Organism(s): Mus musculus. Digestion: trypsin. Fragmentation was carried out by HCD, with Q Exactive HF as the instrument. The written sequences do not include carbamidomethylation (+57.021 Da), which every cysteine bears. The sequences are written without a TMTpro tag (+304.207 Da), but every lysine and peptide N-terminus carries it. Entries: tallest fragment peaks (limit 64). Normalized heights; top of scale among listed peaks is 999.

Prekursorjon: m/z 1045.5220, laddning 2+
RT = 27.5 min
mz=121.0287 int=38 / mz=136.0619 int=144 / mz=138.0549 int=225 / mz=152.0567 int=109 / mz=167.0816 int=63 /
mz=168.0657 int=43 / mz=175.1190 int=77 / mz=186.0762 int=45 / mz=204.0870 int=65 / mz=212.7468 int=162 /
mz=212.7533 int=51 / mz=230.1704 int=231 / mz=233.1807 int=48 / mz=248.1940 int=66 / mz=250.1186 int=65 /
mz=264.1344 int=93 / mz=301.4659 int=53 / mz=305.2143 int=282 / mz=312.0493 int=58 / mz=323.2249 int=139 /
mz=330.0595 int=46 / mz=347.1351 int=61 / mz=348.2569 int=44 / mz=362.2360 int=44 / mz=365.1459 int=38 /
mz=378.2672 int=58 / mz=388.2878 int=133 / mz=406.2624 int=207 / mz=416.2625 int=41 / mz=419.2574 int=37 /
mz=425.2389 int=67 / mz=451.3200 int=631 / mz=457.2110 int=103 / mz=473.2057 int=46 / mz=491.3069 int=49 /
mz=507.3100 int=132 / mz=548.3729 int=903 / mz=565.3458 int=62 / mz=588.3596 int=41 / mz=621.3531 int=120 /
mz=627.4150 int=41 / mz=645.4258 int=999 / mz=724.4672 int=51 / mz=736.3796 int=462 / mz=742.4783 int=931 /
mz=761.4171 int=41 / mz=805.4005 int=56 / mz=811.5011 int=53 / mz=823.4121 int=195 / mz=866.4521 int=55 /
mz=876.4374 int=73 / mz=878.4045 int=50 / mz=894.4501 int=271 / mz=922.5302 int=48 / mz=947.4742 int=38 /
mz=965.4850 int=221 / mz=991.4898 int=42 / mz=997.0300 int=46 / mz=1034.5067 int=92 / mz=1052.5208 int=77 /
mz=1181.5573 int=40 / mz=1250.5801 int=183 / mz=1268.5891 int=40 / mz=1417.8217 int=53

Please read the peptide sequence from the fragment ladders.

Given a precursor m/z of 1045.5220 and a charge of 2+, the neutral mass equals 2089.029 Da.

y ions: C-terminus first, starting mass water plus a proton (19.018):
y1 451.3200: +432.3022 = K(+304.21)
y2 548.3729: +97.0529 = P
y3 645.4258: +97.0529 = P
y4 742.4783: +97.0525 = P
Last y ion to whole peptide (MH+): 1347.56 = a stretch of undetermined residues

b series, read from the N-terminus, beginning at a proton (1.007):
b1 406.2624: +405.2551 = T with the terminal +304.21
b2 507.3100: +101.0476 = T
b3 621.3531: +114.0431 = N
b4 736.3796: +115.0265 = D
b5 823.4121: +87.0325 = S
b6 894.4501: +71.0380 = A
b7 965.4850: +71.0349 = A
b8 1052.5208: +87.0358 = S
b9 1181.5573: +129.0365 = E

b 1181.5573 plus y 742.4783 differs from the neutral mass plus two protons by 167.01 = S(+79.97)

matched_peptide = TTNDSAASES(+79.97)PPPK; calculated_mass = 2089.023 Da.

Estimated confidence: 0.99
Interpreted peaks: 645.4258 -> y3 | 742.4783 -> y4 | 548.3729 -> y2 | 451.3200 -> y1 | 736.3796 -> b4 | 305.2143 -> intact tag | 894.4501 -> b6 | 965.4850 -> b7 | 406.2624 -> b1 | 823.4121 -> b5 | 1250.5801 -> b10-98 | 507.3100 -> b2 | 621.3531 -> b3 | 1034.5067 -> b8-18 | 1052.5208 -> b8 | 876.4374 -> b6-18 | 378.2672 -> a1 | 805.4005 -> b5-18 | 866.4521 -> a6 | 811.5011 -> y5-98 | 724.4672 -> y4-18 | 627.4150 -> y3-18 | 1181.5573 -> b9 | 947.4742 -> b7-18